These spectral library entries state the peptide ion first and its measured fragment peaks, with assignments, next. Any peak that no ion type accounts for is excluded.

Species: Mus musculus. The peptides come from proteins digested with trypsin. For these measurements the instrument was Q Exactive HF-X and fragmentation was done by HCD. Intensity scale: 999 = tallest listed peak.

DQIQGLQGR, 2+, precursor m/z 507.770
101.072  52 "Q immonium" | 158.093  44 "y1-NH3" | 175.120  254 "y1" | 216.099  63 "a2"
226.083  113 "b2-H2O" | 227.066  179 "b2-NH3" | 232.141  114 "y2" | 244.093  999 "b2"
299.174  39 "internal-IQG" | 357.178  117 "b3" | 360.200  96 "y3" | 473.287  63 "y4"
530.305  643 "y5" | 641.337  227 "y6-NH3" | 658.364  705 "y6" | 771.447  524 "y7"
Match confidence: very strong, 99%

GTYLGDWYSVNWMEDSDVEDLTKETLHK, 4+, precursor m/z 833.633
104.053  156 "M immonium" | 110.072  200 "H immonium" | 129.103  152 "y1-H2O" | 131.082  104 "a2"
136.076  972 "Y immonium" | 147.113  96 "y1" | 159.077  104 "b2" | 159.092  999 "W immonium"
214.119  106 "internal-VN" | 266.162  85 "y2-H2O" | 273.134  141 "internal-NW-CO" | 284.171  199 "y2"
301.128  114 "internal-NW" | 304.129  653 "b3-H2O" | 322.139  268 "b3" | 359.136  86 "internal-GDW"
435.225  88 "b4" | 498.305  89 "y4" | 656.857  122 "y11 2+" | 714.373  100 "y12 2+"
757.893  187 "y13 2+" | 775.353  92 "b7-H2O" | 793.349  102 "b7" | 806.879  98 "y14-NH3 2+"
815.399  450 "y14 2+" | 856.487  94 "y7" | 870.915  211 "y15-H2O 2+" | 879.924  923 "y15 2+"
936.440  118 "y16-H2O 2+" | 945.446  824 "y16 2+" | 969.578  85 "y8" | 1025.425  88 "b9-H2O"
1029.498  98 "y17-H2O 2+" | 1038.481  338 "y17 2+" | 1066.580  146 "y9-H2O" | 1084.606  96 "y9"
1095.509  347 "y18 2+" | 1136.534  100 "y19-NH3 2+" | 1195.641  153 "y10-H2O" | 1196.608  97 "y10-NH3"
1213.639  145 "y10" | 1312.717  87 "y11"
Match confidence: very strong, 99%